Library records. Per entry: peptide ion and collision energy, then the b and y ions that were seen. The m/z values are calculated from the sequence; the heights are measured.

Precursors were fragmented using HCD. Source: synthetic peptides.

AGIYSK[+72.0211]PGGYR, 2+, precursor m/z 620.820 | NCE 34
#1 mz:1169.595 int:1 "y10"
#2 mz:1112.573 int:1 "y9"
#3 mz:999.489 int:61 "y8"
#4 mz:836.426 int:65 "y7"
#5 mz:749.394 int:20 "y6"
#6 mz:692.361 int:1 "b6"
#7 mz:549.278 int:100 "y5"
#8 mz:500.248 int:3 "y8^2"
#9 mz:492.245 int:1 "b5"
#10 mz:452.232 int:4 "b9^2"
#11 mz:452.225 int:4 "y4"
#12 mz:418.717 int:1 "y7^2"
#13 mz:405.213 int:2 "b4"
#14 mz:395.211 int:1 "b7^2"
#15 mz:395.204 int:1 "y3"
#16 mz:375.201 int:2 "y6^2"
#17 mz:338.182 int:3 "y2"
#18 mz:275.143 int:1 "y5^2"
#19 mz:242.150 int:19 "b3"
#20 mz:175.119 int:8 "y1"
#21 mz:129.066 int:1 "b2"

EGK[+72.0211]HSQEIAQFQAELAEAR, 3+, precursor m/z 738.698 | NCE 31
#1 mz:1475.749 int:1 "y13"
#2 mz:1346.706 int:1 "y12"
#3 mz:1327.628 int:5 "b11"
#4 mz:1233.622 int:6 "y11"
#5 mz:1180.559 int:13 "b10"
#6 mz:1162.585 int:15 "y10"
#7 mz:1052.501 int:23 "b9"
#8 mz:1034.526 int:42 "y9"
#9 mz:1014.511 int:1 "y17^2"
#10 mz:981.464 int:20 "b8"
#11 mz:914.453 int:1 "y16^2"
#12 mz:887.458 int:41 "y8"
#13 mz:868.380 int:26 "b7"
#14 mz:828.387 int:1 "b14^2"
#15 mz:802.407 int:1 "y14^2"
#16 mz:763.865 int:5 "b13^2"
#17 mz:759.400 int:76 "y7"
#18 mz:738.378 int:100 "y13^2"
#19 mz:728.347 int:2 "b12^2"
#20 mz:688.362 int:36 "y6"
#21 mz:664.318 int:6 "b11^2"
#22 mz:611.278 int:5 "b5"
#23 mz:590.783 int:8 "b10^2"
#24 mz:559.320 int:30 "y5"
#25 mz:526.754 int:12 "b9^2"
#26 mz:524.246 int:4 "b4"
#27 mz:491.235 int:11 "b8^2"
#28 mz:446.236 int:31 "y4"
#29 mz:444.233 int:1 "y8^2"
#30 mz:434.693 int:17 "b7^2"
#31 mz:380.203 int:1 "y7^2"
#32 mz:375.199 int:14 "y3"
#33 mz:344.685 int:1 "y6^2"
#34 mz:280.164 int:2 "y5^2"
#35 mz:246.156 int:23 "y2"
#36 mz:223.622 int:1 "y4^2"
#37 mz:187.071 int:4 "b2"
#38 mz:175.119 int:14 "y1"

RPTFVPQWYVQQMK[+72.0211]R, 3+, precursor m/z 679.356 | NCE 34
#1 mz:1435.715 int:2 "y10"
#2 mz:1402.727 int:3 "b11"
#3 mz:1338.662 int:3 "y9"
#4 mz:1274.668 int:3 "b10"
#5 mz:1210.604 int:30 "y8"
#6 mz:1175.600 int:18 "b9"
#7 mz:1024.524 int:51 "y7"
#8 mz:1012.536 int:42 "b8"
#9 mz:861.461 int:82 "y6"
#10 mz:826.457 int:100 "b7"
#11 mz:762.393 int:80 "y5"
#12 mz:698.398 int:3 "b6"
#13 mz:637.838 int:2 "b10^2"
#14 mz:634.334 int:42 "y4"
#15 mz:601.346 int:78 "b5"
#16 mz:588.303 int:3 "b9^2"
#17 mz:506.772 int:10 "b8^2"
#18 mz:506.276 int:23 "y3"
#19 mz:502.277 int:15 "b4"
#20 mz:375.235 int:14 "y2"
#21 mz:349.703 int:2 "b6^2"
#22 mz:301.176 int:2 "b5^2"
#23 mz:175.119 int:32 "y1"

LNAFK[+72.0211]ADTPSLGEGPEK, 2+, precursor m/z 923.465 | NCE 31
#1 mz:1618.796 int:3 "y15"
#2 mz:1547.759 int:7 "y14"
#3 mz:1400.690 int:26 "y13"
#4 mz:1200.574 int:78 "y12"
#5 mz:1129.537 int:36 "y11"
#6 mz:1014.510 int:32 "y10"
#7 mz:913.463 int:100 "y9"
#8 mz:850.412 int:1 "b16^2"
#9 mz:816.410 int:5 "y8"
#10 mz:737.365 int:2 "b14^2"
#11 mz:729.378 int:8 "y7"
#12 mz:717.393 int:2 "b6"
#13 mz:708.854 int:2 "b13^2"
#14 mz:700.849 int:6 "y13^2"
#15 mz:646.356 int:10 "b5"
#16 mz:616.294 int:27 "y6"
#17 mz:559.280 int:7 "b10^2"
#18 mz:559.272 int:7 "y5"
#19 mz:446.240 int:11 "b4"
#20 mz:430.230 int:32 "y4"
#21 mz:373.208 int:15 "y3"
#22 mz:299.171 int:69 "b3"
#23 mz:276.155 int:6 "y2"
#24 mz:228.134 int:62 "b2"
#25 mz:147.113 int:15 "y1"

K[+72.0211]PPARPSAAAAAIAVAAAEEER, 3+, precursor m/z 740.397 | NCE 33
#1 mz:1345.759 int:4 "b14"
#2 mz:1274.722 int:4 "b13"
#3 mz:1271.659 int:1 "y13"
#4 mz:1200.622 int:3 "y12"
#5 mz:1161.637 int:43 "b12"
#6 mz:1129.585 int:11 "y11"
#7 mz:1090.600 int:12 "b11"
#8 mz:1058.548 int:20 "y10"
#9 mz:1019.563 int:11 "b10"
#10 mz:1010.035 int:3 "y21^2"
#11 mz:961.508 int:16 "y20^2"
#12 mz:948.526 int:6 "b9"
#13 mz:945.464 int:77 "y9"
#14 mz:877.489 int:2 "b8"
#15 mz:874.427 int:60 "y8"
#16 mz:775.358 int:78 "y7"
#17 mz:704.321 int:52 "y6"
#18 mz:673.383 int:12 "b14^2"
#19 mz:637.864 int:18 "b13^2"
#20 mz:636.333 int:2 "y13^2"
#21 mz:633.284 int:28 "y5"
#22 mz:622.367 int:1 "b5"
#23 mz:581.322 int:100 "b12^2"
#24 mz:562.247 int:10 "y4"
#25 mz:545.804 int:99 "b11^2"
#26 mz:510.285 int:58 "b10^2"
#27 mz:474.767 int:16 "b9^2"
#28 mz:439.248 int:2 "b8^2"
#29 mz:433.204 int:9 "y3"
#30 mz:395.229 int:1 "b3"
#31 mz:388.183 int:1 "y7^2"
#32 mz:304.162 int:13 "y2"
#33 mz:298.176 int:8 "b2"
#34 mz:175.119 int:20 "y1"

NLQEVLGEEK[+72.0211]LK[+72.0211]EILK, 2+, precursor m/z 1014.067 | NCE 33
#1 mz:1800.000 int:2 "y14"
#2 mz:1671.942 int:13 "y13"
#3 mz:1542.899 int:24 "y12"
#4 mz:1443.830 int:65 "y11"
#5 mz:1330.746 int:100 "y10"
#6 mz:1273.725 int:15 "y9"
#7 mz:1212.611 int:3 "b10"
#8 mz:1144.682 int:22 "y8"
#9 mz:1015.640 int:17 "y7"
#10 mz:815.524 int:20 "y6"
#11 mz:754.409 int:4 "b7"
#12 mz:702.440 int:34 "y5"
#13 mz:697.388 int:5 "b6"
#14 mz:584.304 int:16 "b5"
#15 mz:502.324 int:22 "y4"
#16 mz:485.235 int:52 "b4"
#17 mz:373.281 int:12 "y3"
#18 mz:356.193 int:44 "b3"
#19 mz:260.197 int:16 "y2"
#20 mz:228.134 int:25 "b2"
#21 mz:147.113 int:13 "y1"

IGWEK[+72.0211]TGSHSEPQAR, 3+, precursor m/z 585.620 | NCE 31
#1 mz:1398.661 int:1 "y12"
#2 mz:1269.618 int:1 "y11"
#3 mz:1069.502 int:9 "y10"
#4 mz:968.454 int:11 "y9"
#5 mz:821.384 int:25 "y14^2"
#6 mz:792.874 int:7 "y13^2"
#7 mz:787.398 int:1 "b6"
#8 mz:699.834 int:20 "y12^2"
#9 mz:691.323 int:9 "b12^2"
#10 mz:687.342 int:6 "y6"
#11 mz:635.313 int:18 "y11^2"
#12 mz:600.310 int:100 "y5"
#13 mz:578.275 int:1 "b10^2"
#14 mz:535.255 int:9 "y10^2"
#15 mz:534.759 int:1 "b9^2"
#16 mz:486.235 int:4 "b4"
#17 mz:484.731 int:7 "y9^2"
#18 mz:471.267 int:39 "y4"
#19 mz:412.704 int:1 "y7^2"
#20 mz:343.679 int:1 "b5^2"
#21 mz:300.659 int:1 "y5^2"
#22 mz:246.156 int:7 "y2"
#23 mz:175.119 int:52 "y1"
#24 mz:171.113 int:14 "b2"

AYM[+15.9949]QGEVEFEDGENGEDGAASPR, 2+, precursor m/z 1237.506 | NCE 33
#1 mz:1778.746 int:23 "y17"
#2 mz:1679.678 int:59 "y16"
#3 mz:1550.635 int:60 "y15"
#4 mz:1403.567 int:39 "y14"
#5 mz:1274.524 int:42 "y13"
#6 mz:1159.497 int:74 "y12"
#7 mz:973.433 int:31 "y10"
#8 mz:859.390 int:28 "y9"
#9 mz:795.334 int:6 "b7"
#10 mz:696.266 int:10 "b6"
#11 mz:673.326 int:18 "y7"
#12 mz:567.223 int:6 "b5"
#13 mz:558.299 int:100 "y6"
#14 mz:501.278 int:6 "y5"
#15 mz:430.241 int:17 "y4"
#16 mz:382.143 int:18 "b3"
#17 mz:359.204 int:39 "y3"
#18 mz:272.172 int:44 "y2"
#19 mz:235.108 int:13 "b2"
#20 mz:175.119 int:9 "y1"

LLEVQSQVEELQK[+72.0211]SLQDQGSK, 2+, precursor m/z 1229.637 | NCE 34
#1 mz:1875.929 int:20 "y16"
#2 mz:1561.770 int:46 "y13"
#3 mz:1303.685 int:27 "y11"
#4 mz:1190.601 int:29 "y10"
#5 mz:1062.543 int:55 "y9"
#6 mz:862.427 int:100 "y8"
#7 mz:775.394 int:53 "y7"
#8 mz:670.377 int:17 "b6"
#9 mz:662.310 int:31 "y6"
#10 mz:534.252 int:25 "y5"
#11 mz:455.286 int:42 "b4"
#12 mz:419.225 int:60 "y4"
#13 mz:356.218 int:86 "b3"
#14 mz:291.166 int:38 "y3"
#15 mz:227.175 int:97 "b2"
#16 mz:147.113 int:14 "y1"

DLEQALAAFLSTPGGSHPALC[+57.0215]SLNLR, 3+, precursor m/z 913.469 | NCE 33
#1 mz:1779.917 int:3 "y17"
#2 mz:1666.833 int:14 "y16"
#3 mz:1579.801 int:8 "y15"
#4 mz:1478.753 int:76 "y14"
#5 mz:1381.700 int:9 "y13"
#6 mz:1324.679 int:4 "y12"
#7 mz:1267.658 int:5 "y11"
#8 mz:1180.625 int:11 "y10"
#9 mz:1127.094 int:2 "y22^2"
#10 mz:1091.576 int:7 "y21^2"
#11 mz:1072.567 int:2 "b10"
#12 mz:1043.567 int:100 "y9"
#13 mz:1035.033 int:15 "y20^2"
#14 mz:999.515 int:13 "y19^2"
#15 mz:963.996 int:19 "y18^2"
#16 mz:959.483 int:4 "b9"
#17 mz:946.514 int:7 "y8"
#18 mz:890.462 int:18 "y17^2"
#19 mz:875.477 int:10 "y7"
#20 mz:833.920 int:18 "y16^2"
#21 mz:812.415 int:9 "b8"
#22 mz:790.404 int:16 "y15^2"
#23 mz:762.393 int:13 "y6"
#24 mz:741.378 int:13 "b7"
#25 mz:739.880 int:86 "y14^2"
#26 mz:691.354 int:6 "y13^2"
#27 mz:670.341 int:9 "b6"
#28 mz:662.843 int:4 "y12^2"
#29 mz:602.362 int:5 "y5"
#30 mz:590.816 int:6 "y10^2"
#31 mz:557.257 int:30 "b5"
#32 mz:522.287 int:3 "y9^2"
#33 mz:515.330 int:2 "y4"
#34 mz:486.219 int:7 "b4"
#35 mz:402.246 int:2 "y3"
#36 mz:358.161 int:13 "b3"
#37 mz:288.203 int:4 "y2"
#38 mz:229.118 int:23 "b2"
#39 mz:175.119 int:14 "y1"